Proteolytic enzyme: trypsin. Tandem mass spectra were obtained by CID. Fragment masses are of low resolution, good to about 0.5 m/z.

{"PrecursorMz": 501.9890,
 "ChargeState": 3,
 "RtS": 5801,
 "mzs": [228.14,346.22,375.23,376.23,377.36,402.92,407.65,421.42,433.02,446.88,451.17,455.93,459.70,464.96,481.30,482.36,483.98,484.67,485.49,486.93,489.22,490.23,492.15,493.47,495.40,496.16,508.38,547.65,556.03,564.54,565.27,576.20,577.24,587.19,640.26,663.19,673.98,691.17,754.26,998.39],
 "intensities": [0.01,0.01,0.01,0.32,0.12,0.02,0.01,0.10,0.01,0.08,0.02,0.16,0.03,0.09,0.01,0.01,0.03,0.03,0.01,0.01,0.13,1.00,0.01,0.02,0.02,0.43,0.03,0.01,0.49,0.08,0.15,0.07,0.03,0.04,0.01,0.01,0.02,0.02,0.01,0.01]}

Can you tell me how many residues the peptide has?
It contains 10 residues.

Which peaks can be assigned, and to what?
y_1	376.23
y_3	576.20
b_6²⁺	421.42
b_7²⁺	464.96
b_8²⁺	508.38
b_9²⁺	565.27
b_9-H2O²⁺	556.03
b_7-H2O²⁺ or b_2	455.93
y_2 or y_7²⁺	489.22
parent-H2O³⁺	496.16
y_1 isotope	377.36
y_3 isotope	577.24

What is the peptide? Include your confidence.
[+229.1629]-ILAINSSSLK[+229.1629] 99%